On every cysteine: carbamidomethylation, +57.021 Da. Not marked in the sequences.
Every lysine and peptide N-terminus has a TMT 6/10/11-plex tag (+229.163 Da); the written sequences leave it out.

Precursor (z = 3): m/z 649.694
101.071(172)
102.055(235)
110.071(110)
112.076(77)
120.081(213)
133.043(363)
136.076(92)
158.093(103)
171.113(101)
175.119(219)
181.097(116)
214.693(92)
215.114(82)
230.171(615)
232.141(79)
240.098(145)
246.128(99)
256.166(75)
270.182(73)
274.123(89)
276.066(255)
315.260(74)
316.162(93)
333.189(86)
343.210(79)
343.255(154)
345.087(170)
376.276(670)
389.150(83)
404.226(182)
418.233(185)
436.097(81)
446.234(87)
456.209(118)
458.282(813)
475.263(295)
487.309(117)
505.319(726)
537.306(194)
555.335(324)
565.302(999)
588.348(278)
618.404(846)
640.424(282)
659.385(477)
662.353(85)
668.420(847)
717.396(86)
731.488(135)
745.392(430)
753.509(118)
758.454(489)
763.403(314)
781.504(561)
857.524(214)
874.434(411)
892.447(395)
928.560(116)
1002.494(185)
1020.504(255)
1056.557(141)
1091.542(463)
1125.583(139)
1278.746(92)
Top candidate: LDPILCDCILEK - 99%
Modifications: only the fixed ones
Chemical formula: C80[13C]8H149N17[15N]2O25S2
Calculated mass: 1946.0623 Da
Backbone bonds with an ion: 10 of 11
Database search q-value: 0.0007
Protein: Eukaryotic translation initiation factor 2D (EIF2D, P41214)
Protein positions: 435-446
Organism: Homo sapiens
Neutral mass: 1946.060 Da
Explained peaks:
mz,ion
102.055,Imm-E
133.043,Imm-C(cam)
230.171,cleaved tag
315.260,a1
343.255,b1
376.276,y1
389.150,LCD internal
436.097,CDC internal
458.282,b2
487.309,y2-H2O
505.319,y2
555.335,b3
618.404,y3
640.424,a4
668.420,b4
731.488,y4
753.509,a5
781.504,b5
1056.557,b7

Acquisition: Derived from Homo sapiens. Sample conditions: strain: iPSC line with NKX2-1 GFP and SFTPC tdTomato reporters; material: iPSC-derived alveolar epithelial type 2 cells; genotype: doxycycline-inducible KRAS G12D in AAVS1; extract: whole proteome; tmt mix: doxycycline vs vehicle. The proteins were cleaved with trypsin. Acquired on Q Exactive HF-X. Peaks come from MaxQuant's processed lists, in which most multiply charged fragments are given as 1+.